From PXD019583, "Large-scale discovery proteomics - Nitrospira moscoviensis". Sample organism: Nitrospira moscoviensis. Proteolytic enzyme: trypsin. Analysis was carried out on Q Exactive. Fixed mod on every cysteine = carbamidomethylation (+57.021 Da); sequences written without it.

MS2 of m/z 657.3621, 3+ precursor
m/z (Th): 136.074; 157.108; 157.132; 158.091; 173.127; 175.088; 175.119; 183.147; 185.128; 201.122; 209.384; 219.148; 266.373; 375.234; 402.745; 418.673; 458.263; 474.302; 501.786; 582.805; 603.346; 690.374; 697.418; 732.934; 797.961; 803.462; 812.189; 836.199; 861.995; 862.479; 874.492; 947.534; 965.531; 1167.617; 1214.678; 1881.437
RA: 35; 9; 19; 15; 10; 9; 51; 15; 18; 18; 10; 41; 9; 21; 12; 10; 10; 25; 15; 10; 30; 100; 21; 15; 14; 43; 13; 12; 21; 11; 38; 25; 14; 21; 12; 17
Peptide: IGVLHSLSGTMAISEVSLR
Confidence in the match: 0.90
Modified residues: none
Chemical formula: C85H148N24O27S
Error: -1.1 ppm
Explained intensity: 59%
Cleavages seen: 8 of 18
Neutral mass: 1969.064 Da
Assigned peaks:
y1-H2O: 157.108
AI-CO internal: 157.132
y1-NH3: 158.091
SL-CO internal: 173.127
y1: 175.119
AI internal: 185.128
SL internal: 201.122
y3: 375.234
y4: 474.302
y5: 603.346
y6: 690.374
y7: 803.462
y8: 874.492
b10-H2O: 947.534
b10: 965.531
b12: 1167.617